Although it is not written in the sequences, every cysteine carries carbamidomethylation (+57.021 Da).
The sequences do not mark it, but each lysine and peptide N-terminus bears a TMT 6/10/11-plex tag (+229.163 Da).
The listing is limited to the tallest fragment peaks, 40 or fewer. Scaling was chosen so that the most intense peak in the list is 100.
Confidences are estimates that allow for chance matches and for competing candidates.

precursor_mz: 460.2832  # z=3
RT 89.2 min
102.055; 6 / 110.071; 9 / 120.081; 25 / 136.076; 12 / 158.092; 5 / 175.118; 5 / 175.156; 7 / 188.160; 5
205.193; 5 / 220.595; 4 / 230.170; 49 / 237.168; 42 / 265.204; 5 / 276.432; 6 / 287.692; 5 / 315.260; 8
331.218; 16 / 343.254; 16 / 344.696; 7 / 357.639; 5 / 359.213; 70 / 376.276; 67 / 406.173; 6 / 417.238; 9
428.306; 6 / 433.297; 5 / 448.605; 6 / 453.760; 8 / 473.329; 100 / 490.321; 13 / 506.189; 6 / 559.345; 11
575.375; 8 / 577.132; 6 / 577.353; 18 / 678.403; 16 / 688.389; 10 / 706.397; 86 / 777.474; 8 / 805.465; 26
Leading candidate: IFSEVTPK, probability 0.99
Molecular formula: C59[13C]8H109N11[15N]2O17
Theoretical neutral mass: 1377.8273 Da
Intensity explained: 70%
Cleavages seen: 7 of 7
Protein: NAD-dependent protein deacetylase sirtuin-2 (SIRT2, A0ABI8A887)
Location: 257-264
Species: Felis catus
Precursor neutral mass: 1377.828 Da
Peak assignments:
Imm-E 102.06
Imm-F 120.08
tag ion 230.17
y2^2 237.17
y3^2 287.69
a1 315.26
b1 343.25
y1 376.28
y2 473.33
b2 490.32
b3-H2O 559.35
b3 577.35
a4 678.40
b4-H2O 688.39
b4 706.40
a5 777.47
b5 805.47

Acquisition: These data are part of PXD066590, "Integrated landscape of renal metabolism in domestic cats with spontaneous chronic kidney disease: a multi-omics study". Sample species: Felis catus. Recorded for this sample: material: kidney medulla. The proteins underwent trypsin digestion. Recorded on Orbitrap Fusion Lumos.